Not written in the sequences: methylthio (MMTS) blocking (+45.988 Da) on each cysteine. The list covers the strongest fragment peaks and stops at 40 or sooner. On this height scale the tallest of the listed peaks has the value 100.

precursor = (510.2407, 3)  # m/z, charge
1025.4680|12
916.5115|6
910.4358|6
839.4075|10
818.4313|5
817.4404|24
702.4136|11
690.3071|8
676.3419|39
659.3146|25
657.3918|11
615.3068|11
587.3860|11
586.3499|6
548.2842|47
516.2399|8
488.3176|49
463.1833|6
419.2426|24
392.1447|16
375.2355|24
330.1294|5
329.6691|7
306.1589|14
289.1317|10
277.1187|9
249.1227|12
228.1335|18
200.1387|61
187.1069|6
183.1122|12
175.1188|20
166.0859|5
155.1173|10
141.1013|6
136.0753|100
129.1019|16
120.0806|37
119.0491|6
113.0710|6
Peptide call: NIFEDAYQEIMR
Confidence: 99%
Chemical formula: C67H101N17O22S; Calculated mass: 1527.7028 Da; Intensity explained: 67%; Bond coverage: 9 of 11; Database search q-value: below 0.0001; From protein: E3 ubiquitin-protein ligase RSP5 (RSP5, P39940); Location: 463-474; Taxon: Saccharomyces cerevisiae; Stretches of unproven order: N1-I2, F3-E4
Peak annotations:
120.08: immonium F
136.08: immonium Y
175.12: y1
200.14: a2
228.13: b2
249.12: int FE-CO
277.12: int FE
289.13: y2-NH3
306.16: y2
329.67: y5-H2O(2+)
392.14: int FED
419.24: y3
463.18: int FEDA
548.28: y4
659.31: y5-NH3
676.34: y5
690.31: b6
839.41: y6
910.44: y7
1025.47: y8

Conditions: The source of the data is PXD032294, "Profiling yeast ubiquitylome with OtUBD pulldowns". Sample species: Saccharomyces cerevisiae. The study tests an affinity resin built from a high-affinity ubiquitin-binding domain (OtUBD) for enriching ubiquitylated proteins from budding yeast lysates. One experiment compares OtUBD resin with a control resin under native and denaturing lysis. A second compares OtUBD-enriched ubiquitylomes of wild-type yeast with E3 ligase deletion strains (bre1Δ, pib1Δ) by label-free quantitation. The protease used was trypsin. The mass spectrometer used for acquisition was Q Exactive.